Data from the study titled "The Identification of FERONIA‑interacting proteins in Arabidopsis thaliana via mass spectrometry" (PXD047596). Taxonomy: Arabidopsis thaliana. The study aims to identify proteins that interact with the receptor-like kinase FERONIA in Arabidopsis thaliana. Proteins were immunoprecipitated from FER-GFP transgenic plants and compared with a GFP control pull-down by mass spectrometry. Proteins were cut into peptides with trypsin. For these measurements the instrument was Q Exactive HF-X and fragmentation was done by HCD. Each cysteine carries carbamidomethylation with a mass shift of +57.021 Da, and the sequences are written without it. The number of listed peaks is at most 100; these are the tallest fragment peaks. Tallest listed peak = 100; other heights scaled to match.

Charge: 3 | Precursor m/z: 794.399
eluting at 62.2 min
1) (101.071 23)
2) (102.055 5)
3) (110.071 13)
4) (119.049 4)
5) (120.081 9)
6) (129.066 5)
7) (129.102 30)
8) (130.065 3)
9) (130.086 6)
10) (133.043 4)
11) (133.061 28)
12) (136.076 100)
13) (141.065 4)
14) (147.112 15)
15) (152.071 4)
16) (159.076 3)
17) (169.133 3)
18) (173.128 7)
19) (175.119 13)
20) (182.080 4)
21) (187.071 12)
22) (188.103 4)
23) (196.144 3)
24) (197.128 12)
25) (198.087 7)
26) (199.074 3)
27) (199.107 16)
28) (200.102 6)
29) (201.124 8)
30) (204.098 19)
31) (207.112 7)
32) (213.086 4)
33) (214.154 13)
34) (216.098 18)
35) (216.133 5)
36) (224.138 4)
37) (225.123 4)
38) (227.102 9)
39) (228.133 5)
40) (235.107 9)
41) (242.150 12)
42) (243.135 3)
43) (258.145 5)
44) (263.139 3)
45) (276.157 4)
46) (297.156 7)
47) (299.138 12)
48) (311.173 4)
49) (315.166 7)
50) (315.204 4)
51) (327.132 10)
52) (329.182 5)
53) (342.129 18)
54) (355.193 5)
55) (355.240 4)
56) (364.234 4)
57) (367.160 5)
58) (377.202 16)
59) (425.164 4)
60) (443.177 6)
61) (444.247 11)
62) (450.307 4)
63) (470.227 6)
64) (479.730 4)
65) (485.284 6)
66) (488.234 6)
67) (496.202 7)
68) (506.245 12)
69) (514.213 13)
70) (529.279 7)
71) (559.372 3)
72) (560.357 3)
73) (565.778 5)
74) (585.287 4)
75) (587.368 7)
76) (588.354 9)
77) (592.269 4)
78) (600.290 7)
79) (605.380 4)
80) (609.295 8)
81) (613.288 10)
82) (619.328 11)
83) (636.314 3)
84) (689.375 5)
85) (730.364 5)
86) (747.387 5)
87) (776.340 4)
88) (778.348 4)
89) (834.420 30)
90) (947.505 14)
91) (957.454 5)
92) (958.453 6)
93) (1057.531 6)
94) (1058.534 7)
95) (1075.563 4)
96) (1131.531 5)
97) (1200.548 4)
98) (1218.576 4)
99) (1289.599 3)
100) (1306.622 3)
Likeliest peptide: QLLLHPESDDSAQLSQIETEK (very strong, 99%)
Mods: none
Elemental formula: C101H165N27O39
Bond coverage: 11 of 20
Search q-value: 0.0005
Measured neutral mass: 2380.175 Da
Residues the ladder does not order: Q1-L2, L3-H5, P6-A12
Peaks accounted for: 147.112 [y1]; 276.157 [y2]; 377.202 [y3]; 506.245 [y4]; 619.328 [y5]; 747.387 [y6]; 834.420 [y7]; 947.505 [y8]; 1075.563 [y9]; 242.150 [b2]; 605.380 [b5]; 1306.622 [b12]; 129.102 [y1-H2O]; 130.086 [y1-NH3]; 258.145 [y2-H2O]; 488.234 [y4-H2O]; 730.364 [y6-NH3]; 1058.534 [y9-NH3]; 529.279 [y9-H2O 2+]; 224.138 [b2-H2O]; 225.123 [b2-NH3]; 450.307 [b4-H2O]; 587.368 [b5-H2O]; 588.354 [b5-NH3]; 1131.531 [b10-NH3]; 565.778 [b10-H2O 2+]; 609.295 [b11-H2O 2+]; 1289.599 [b12-NH3]; 101.071 [a1]; 214.154 [a2]; 311.173 [internal-QLS-H2O]; 329.182 [internal-QLS]; 364.234 [internal-LLH]; 102.055 [immonium E]; 110.071 [immonium H]